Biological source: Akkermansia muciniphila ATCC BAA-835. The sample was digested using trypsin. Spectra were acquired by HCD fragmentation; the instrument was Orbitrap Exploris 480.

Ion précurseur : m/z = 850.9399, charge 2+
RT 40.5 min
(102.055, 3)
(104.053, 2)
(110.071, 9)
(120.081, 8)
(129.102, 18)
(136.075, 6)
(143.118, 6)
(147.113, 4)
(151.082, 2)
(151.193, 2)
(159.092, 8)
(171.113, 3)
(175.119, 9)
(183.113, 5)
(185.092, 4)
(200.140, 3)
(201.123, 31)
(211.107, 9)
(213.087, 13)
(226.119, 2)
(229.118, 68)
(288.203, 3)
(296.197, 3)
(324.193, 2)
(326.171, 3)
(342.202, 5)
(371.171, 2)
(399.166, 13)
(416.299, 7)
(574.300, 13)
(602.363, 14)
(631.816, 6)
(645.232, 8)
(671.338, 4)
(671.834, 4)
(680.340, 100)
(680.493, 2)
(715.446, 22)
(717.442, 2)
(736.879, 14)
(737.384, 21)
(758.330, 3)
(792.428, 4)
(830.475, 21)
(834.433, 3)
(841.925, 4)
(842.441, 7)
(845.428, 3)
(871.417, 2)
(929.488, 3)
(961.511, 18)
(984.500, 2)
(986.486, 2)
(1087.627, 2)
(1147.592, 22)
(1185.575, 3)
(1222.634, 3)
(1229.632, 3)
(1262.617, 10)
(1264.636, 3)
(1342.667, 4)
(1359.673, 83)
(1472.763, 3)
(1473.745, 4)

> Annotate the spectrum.
175.119: y1 +R
288.203: y2 +L
416.299: y3 +K
602.363: y5 +GE
715.446: y6 +L
830.475: y7 +D
961.511: y8 +M
1147.592: y9 +W
574.300: y9²⁺
1262.617: y10 +D
631.816: y10²⁺
1359.673: y11 +P
680.340: y11²⁺
1472.763: y12 +I
736.879: y12²⁺
229.118: b2 +EV
342.202: b3 +I
671.338: y11-H2O²⁺
671.834: y11-NH3²⁺
211.107: b2-H2O
324.193: b3-H2O
102.055: a1
201.123: a2
841.925: parent-H2O²⁺
143.118: int. LG-CO
171.113: int. LG
185.092: int. PD-CO
213.087: int. PD
326.171: int. IPD
399.166: int. PDW
645.232: int. PDWMD
104.053: M immonium
159.092: W immonium
737.384: y12²⁺ 13C

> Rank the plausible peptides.
EVIPDWMDLGEKLR (0.99)

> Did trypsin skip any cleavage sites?
The chain stayed uncut after K12, which makes 1.

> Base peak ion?
The ion y11²⁺ accounts for m/z 680.340: the last 11 residues (PDWMDLGEKLR), charge 2+.